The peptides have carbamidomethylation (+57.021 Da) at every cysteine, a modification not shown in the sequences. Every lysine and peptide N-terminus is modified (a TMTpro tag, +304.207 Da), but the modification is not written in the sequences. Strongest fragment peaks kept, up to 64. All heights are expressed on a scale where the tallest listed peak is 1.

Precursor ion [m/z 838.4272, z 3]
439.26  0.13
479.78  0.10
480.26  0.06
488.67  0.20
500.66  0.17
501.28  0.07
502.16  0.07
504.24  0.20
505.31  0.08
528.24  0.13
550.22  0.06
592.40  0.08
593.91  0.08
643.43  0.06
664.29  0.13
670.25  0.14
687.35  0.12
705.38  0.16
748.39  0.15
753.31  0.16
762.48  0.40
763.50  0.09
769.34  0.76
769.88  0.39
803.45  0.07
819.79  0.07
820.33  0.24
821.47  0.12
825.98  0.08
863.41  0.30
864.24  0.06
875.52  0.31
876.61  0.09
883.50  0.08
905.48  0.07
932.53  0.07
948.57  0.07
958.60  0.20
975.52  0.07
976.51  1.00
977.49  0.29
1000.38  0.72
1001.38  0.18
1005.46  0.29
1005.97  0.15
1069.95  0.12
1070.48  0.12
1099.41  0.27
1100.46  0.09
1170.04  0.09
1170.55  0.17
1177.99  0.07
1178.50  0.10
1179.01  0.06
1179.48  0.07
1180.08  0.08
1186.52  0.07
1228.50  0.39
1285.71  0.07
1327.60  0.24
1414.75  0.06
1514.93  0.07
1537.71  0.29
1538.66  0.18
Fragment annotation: y4 (504.24) | y6 (748.39) | y7 (863.41) | y8 (1000.38) | y8^2 (500.66) | y9 (1099.41) | y9^2 (550.22) | y10 (1228.50) | y11 (1327.60) | y11^2 (664.29) | y13 (1537.71) | y13^2 (769.34) | y14^2 (820.33) | b2 (505.31) | b3 (592.40) | b4 (705.38) | b5 (762.48) | b6 (875.52) | b7 (976.51) | b9^2 (593.91) | b10 (1285.71) | b10^2 (643.43) | b11 (1414.75) | b13^2 (825.98) | b14^2 (883.50) | b16^2 (1005.97) | b17^2 (1070.48) | b19^2 (1170.55) | b4-H2O (687.35) | b7-H2O (958.60) | b5 M+1 (763.50) | y7 M+1 (864.24) | b7 M+1 (977.49) | y8 M+1 (1001.38) | y9 M+1 (1100.46) | y13 M+1 (1538.66)
Leading candidate: AESIGLTPIVEVHDEDEAER, secure
Chemical formula: C101[13C]7H174N26[15N]2O40
Intensity explained: 72%
Species: Streptomyces formicae

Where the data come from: Taxonomy: Streptomyces formicae. enzyme=trypsin. Acquisition details: instrument Orbitrap Eclipse, fragmentation CID. Low-resolution MS/MS; allow 0.5 m/z on fragment masses.